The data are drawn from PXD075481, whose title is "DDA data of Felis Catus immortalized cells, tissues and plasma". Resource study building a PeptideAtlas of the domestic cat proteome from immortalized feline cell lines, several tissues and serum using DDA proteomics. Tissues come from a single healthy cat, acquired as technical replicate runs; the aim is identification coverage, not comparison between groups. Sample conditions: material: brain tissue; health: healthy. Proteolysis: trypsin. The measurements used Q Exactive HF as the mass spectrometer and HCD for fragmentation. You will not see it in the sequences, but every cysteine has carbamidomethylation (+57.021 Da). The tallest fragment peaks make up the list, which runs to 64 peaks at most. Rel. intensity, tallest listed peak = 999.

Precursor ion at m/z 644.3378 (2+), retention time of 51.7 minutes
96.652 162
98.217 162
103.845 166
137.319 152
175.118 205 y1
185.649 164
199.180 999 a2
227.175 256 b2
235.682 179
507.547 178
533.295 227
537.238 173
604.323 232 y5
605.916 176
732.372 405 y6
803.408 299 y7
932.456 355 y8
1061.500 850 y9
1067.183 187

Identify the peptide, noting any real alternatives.
LLEEAQANIMR, very strong, 99%

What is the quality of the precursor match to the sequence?
The mass error is -3.3 ppm, as the calculated m/z is 644.3399.

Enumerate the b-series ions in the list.
b2.